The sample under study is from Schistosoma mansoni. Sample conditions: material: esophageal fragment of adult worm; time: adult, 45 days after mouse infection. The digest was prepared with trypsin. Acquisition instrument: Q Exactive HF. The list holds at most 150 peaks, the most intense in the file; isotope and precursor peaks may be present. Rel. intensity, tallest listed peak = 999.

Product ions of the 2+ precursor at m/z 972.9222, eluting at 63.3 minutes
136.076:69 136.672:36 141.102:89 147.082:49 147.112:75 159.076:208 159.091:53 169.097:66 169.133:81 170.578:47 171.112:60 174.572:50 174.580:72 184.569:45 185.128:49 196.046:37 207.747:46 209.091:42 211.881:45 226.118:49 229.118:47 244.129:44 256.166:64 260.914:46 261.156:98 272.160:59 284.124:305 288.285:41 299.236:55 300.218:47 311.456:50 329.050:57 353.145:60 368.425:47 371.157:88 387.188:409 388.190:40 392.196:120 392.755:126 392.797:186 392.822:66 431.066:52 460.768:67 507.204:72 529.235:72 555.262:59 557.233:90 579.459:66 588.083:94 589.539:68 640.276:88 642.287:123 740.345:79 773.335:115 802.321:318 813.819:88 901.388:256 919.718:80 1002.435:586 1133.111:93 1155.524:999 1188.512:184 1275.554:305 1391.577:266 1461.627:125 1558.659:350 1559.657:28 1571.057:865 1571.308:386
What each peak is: 147.112: y1 +K; 261.156: y2 +N; 392.196: y3 +M; 555.262: y4 +Y; 642.287: y5 +S; 802.321: y6 +C(cam); 901.388: y7 +V; 1002.435: y8 +T; 1188.512: y9 +W; 1275.554: y10 +S; 1461.627: y12 +AD; 1558.659: y13 +P; 159.076: b2 +TG; 272.160: b3 +L; 387.188: b4 +D; 244.129: y2-NH3; 284.124: internal DPA; 371.157: internal PADS; 557.233: internal PADSW; 136.076: immonium Y; 159.091: immonium W; 388.190: b4 13C; 1559.657: y13 13C
Best candidate: TGLDPADSWTVC(cam)SYMNK (confident)
Formula: C83H125N21O29S2
Theoretical neutral mass: 1943.8393 Da
Matched intensity: 43%
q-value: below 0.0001
Taxon: Schistosoma mansoni
Neutral mass: 1943.830 Da
Order not shown by the fragments: T1-G2, A6-D7